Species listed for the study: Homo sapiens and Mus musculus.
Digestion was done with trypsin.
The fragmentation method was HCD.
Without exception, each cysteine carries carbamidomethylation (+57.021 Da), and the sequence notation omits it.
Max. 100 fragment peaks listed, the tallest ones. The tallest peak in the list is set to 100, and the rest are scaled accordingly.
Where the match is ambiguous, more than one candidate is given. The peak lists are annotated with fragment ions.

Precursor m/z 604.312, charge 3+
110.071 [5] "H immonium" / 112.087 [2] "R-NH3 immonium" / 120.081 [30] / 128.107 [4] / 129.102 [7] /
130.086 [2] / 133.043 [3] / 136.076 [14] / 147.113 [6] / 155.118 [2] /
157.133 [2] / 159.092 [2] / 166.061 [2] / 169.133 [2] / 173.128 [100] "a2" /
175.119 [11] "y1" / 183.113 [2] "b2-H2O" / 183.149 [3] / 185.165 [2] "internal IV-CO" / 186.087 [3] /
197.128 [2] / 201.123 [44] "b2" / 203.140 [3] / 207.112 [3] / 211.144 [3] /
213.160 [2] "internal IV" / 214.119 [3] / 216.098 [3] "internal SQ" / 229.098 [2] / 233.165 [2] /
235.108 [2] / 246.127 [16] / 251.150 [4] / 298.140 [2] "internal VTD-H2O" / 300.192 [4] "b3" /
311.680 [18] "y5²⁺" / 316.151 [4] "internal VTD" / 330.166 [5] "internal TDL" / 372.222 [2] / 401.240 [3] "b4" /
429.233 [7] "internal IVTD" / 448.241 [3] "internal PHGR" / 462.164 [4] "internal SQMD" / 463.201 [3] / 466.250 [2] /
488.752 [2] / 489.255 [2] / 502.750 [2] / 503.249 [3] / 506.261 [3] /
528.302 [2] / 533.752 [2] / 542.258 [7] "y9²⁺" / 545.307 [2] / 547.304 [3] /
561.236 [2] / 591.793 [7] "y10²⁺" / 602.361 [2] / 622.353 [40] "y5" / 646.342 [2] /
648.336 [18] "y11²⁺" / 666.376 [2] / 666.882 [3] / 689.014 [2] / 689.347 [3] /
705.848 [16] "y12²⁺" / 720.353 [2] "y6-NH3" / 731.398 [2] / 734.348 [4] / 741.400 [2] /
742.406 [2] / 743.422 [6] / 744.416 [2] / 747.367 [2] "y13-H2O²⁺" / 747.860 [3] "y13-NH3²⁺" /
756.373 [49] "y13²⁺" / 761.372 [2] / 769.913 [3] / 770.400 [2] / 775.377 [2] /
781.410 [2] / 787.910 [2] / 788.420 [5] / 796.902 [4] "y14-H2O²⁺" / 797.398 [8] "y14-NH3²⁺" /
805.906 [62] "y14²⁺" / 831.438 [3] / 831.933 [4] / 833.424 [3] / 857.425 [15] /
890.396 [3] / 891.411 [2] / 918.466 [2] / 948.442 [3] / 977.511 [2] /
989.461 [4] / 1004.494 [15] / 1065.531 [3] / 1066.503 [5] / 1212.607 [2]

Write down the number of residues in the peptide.
Residue count: 16.

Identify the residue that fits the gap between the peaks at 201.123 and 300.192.
A difference of 99.069 is observed; it matches valine (V), residue mass 99.068.

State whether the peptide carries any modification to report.
No, none to report.

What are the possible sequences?
* SIVTDLVSQMDPHGRR: almost certain, 99%
Probably mixed in: CIGGVIFFHETLYQK, 3+, precursor 604.64. Ions: y1 147.113, y6 781.410, y7 918.466, y8 1065.531, y9 1212.607